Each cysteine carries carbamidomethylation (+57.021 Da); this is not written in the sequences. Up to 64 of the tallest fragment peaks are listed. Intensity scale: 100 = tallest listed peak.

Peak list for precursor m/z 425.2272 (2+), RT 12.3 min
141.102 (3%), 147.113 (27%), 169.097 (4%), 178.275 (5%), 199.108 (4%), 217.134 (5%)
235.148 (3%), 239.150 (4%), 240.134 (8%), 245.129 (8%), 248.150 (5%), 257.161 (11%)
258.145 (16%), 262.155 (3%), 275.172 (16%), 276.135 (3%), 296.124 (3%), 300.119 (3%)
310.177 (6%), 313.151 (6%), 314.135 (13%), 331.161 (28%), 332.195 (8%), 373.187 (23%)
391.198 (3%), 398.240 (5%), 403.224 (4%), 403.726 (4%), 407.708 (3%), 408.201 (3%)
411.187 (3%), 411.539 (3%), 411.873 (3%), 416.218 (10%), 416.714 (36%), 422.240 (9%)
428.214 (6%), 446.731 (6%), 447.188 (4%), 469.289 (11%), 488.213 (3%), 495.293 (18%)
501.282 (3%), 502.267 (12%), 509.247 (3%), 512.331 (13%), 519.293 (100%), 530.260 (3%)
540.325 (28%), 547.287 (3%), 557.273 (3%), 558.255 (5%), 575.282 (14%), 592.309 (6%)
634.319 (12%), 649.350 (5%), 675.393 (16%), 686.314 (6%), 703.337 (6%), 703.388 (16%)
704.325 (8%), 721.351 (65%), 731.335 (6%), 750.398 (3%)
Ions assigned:
y1 147.113
b2-NH3 199.108
internal PF-CO 217.134
internal PF 245.129
y2-H2O 257.161
y2-NH3 258.145
y2 275.172
internal FQ 276.135
internal SDP 300.119
b3-H2O 313.151
b3-NH3 314.135
b3 331.161
internal PFQ 373.187
b4-NH3 411.187
precursor-H2O 2+ 416.218
precursor-NH3 2+ 416.714
y3 422.240
b4 428.214
internal SDPF 447.188
internal DPFQ 488.213
y4-H2O 501.282
y4-NH3 502.267
y4 519.293
a5 547.287
b5-H2O 557.273
b5-NH3 558.255
b5 575.282
y5 634.319
b6-NH3 686.314
b6 703.337
y6-NH3 704.325
y6 721.351
ID: KSDPFQK 99%
Chemical formula: C38H60N10O12; Theoretical neutral mass: 848.4392 Da; Explained intensity: 69%; Cleavages seen: 6 of 6; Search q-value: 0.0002; Protein's organism: Homo sapiens; Neutral mass: 848.440 Da

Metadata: Organisms in this study: Homo sapiens and Mus musculus. Sample details: genotype: JMJD5 catalytically dead mutant. The proteins underwent trypsin digestion. Spectra were recorded on Orbitrap Fusion Lumos using HCD fragmentation.